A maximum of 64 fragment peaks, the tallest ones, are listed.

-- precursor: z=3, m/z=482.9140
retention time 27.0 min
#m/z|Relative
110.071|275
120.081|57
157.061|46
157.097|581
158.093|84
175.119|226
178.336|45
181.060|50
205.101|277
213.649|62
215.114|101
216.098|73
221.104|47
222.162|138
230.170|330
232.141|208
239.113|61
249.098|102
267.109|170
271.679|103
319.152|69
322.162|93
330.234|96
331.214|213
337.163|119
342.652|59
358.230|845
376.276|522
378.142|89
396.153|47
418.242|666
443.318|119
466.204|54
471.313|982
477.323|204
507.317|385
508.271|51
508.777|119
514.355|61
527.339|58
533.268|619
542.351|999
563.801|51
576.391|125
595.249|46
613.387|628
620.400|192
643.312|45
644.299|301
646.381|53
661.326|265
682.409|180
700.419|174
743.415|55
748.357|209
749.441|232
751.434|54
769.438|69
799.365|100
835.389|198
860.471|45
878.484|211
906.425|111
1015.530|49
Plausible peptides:
1) TMAQHEELMK[+229.1629] [confident, 99%]
PTMs: a TMT 6/10/11-plex tag on K10
Molecular formula: C58[13C]4H104N15[15N]O19S2
Calculated mass: 1445.7210 Da
Protein's organism: Homo sapiens
Fragment ions: imm H = 110.071, a2 = 205.101, intact tag = 230.170, y1 = 376.276, y2 = 507.317, y6 2+ = 508.271, y3 = 620.400, y4 = 749.441, y5-H2O = 860.471, y5 = 878.484, y6 = 1015.530

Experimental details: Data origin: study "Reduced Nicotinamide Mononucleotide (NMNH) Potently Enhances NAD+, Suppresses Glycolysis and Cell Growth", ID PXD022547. The biological source of the sample is Homo sapiens. The study tests whether reduced nicotinamide mononucleotide (NMNH) raises NAD+ and NADH more strongly than NMN and how it affects glycolysis, the TCA cycle and cell growth. Proteomics of human cultured cells treated with NMNH or control used TMT sixplex labelling, so each run holds a mix of conditions, apparently split into HPLC fractions. Recorded for this sample: material: cultured cells. The proteins underwent trypsin digestion. Spectra from Orbitrap Fusion Lumos, fragmentation method HCD.